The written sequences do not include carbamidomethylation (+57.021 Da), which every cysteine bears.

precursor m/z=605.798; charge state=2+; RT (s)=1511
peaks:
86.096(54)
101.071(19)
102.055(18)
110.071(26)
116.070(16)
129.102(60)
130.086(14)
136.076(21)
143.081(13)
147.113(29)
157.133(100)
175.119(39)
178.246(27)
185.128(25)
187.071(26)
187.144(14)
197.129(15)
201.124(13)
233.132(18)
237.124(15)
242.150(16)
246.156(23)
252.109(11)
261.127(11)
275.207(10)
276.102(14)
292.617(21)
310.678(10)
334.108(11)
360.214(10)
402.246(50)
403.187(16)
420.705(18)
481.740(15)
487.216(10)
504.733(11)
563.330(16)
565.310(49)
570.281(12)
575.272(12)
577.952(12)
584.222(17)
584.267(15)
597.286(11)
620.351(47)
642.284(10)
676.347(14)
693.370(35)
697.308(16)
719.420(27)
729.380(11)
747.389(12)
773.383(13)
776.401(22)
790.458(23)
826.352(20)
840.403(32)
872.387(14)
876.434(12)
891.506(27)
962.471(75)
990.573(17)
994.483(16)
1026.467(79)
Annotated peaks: 157.13 a(2); 1026.47 y(9); 962.47 y(9)-64; 86.10 immonium L/I; 402.25 y(4); 565.31 y(5); 175.12 y(1); 693.37 y(6); 840.40 y(7); 185.13 b(2); 246.16 y(2); 776.40 y(7)-64; 136.08 immonium Y; 101.07 immonium Q; 420.71 y(7)^2; 102.06 immonium E; 242.15 b(3); 676.35 y(6)-17; 570.28 y(10)^2; 597.29 p-17^2; 334.11 int(GEM(ox)); 504.73 y(9)-18^2
Peptide: AIGEM(ox)QYGVAR
Match confidence: 99%
Neutral mass: 1209.581 Da | Specificity: one end was not made by the enzyme

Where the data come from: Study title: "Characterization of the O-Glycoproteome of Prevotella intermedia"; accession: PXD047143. Sample organism: Prevotella intermedia ATCC 25611 = DSM 20706. Proteolysis was carried out with trypsin. Spectrometer: Orbitrap Fusion Lumos.